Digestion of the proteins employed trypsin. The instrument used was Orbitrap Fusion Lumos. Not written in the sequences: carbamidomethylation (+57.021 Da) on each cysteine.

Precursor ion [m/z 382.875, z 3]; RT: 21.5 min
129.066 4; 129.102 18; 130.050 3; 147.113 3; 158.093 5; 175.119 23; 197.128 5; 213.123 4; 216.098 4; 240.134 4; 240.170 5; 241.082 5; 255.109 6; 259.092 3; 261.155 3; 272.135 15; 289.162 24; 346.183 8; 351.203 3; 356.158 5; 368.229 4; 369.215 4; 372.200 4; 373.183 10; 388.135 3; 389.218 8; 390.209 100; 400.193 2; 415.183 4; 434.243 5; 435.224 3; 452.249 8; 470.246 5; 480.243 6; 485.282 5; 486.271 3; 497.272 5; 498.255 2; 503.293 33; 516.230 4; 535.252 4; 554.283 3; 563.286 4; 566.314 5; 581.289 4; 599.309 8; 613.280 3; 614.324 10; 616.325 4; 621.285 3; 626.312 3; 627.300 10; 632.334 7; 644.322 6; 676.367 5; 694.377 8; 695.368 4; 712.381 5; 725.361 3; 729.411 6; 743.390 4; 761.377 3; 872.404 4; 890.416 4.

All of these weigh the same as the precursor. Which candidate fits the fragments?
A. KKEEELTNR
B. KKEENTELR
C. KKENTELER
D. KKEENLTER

A
Matching b and y ions: 9 for A, 5 for B, 4 for C and 5 for D.

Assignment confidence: 99%
Peak annotations:
  129.102 b2^2+
  158.093 y1-17
  175.119 y1
  216.098 TN internal
  240.170 b2-17
  241.082 EE-18 internal
  259.092 EE internal
  272.135 y2-17
  289.162 y2
  368.229 b3-18
  369.215 b3-17
  372.200 y3-18
  373.183 y3-17
  388.135 EEE internal
  390.209 y3
  485.282 y4-18
  486.271 y4-17
  497.272 b4-18
  498.255 b4-17
  503.293 y4
  516.230 KEEE internal
  614.324 y5-18
  616.325 a5
  626.312 b5-18
  627.300 b5-17
  632.334 y5
  644.322 b5
  761.377 y6
  872.404 y7-18
  890.416 y7